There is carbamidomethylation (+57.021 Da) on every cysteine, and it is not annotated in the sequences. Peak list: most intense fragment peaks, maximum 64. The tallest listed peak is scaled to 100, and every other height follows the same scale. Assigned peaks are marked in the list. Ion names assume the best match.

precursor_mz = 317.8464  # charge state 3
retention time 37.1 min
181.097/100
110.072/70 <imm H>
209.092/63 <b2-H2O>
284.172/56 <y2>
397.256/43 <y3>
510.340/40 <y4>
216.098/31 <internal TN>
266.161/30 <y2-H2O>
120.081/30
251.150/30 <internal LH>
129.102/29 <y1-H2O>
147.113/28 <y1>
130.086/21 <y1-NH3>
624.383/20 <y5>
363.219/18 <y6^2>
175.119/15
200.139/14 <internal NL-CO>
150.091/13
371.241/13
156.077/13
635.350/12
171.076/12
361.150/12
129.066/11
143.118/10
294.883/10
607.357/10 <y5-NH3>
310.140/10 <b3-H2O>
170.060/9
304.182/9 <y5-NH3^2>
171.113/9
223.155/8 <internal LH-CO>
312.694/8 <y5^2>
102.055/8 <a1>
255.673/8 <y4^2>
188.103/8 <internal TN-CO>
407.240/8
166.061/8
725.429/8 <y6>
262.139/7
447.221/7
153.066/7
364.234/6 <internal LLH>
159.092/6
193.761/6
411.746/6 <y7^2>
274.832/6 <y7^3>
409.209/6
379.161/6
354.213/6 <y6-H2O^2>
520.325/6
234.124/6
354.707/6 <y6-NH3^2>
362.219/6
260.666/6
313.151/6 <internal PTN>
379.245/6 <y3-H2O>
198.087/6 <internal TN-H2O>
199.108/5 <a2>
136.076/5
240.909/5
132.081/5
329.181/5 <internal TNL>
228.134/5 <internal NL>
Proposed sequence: EPTNLLHK
Assignment confidence: 0.99
Alternatives: none
Modifications: none | Molecular formula: C42H70N12O13 | Intensity explained: 63% | Cleavages seen: 7 of 7 | Source protein: Extracellular matrix protein 2 (ECM2, O94769) | Protein's organism: Homo sapiens | Order taken from the database: none

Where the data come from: The sample was taken from Homo sapiens. Recorded for this sample: extract: depleted plasma, basic reversed-phase peptide fraction; fraction: 4. Digest: trypsin. The fragmentation method was HCD.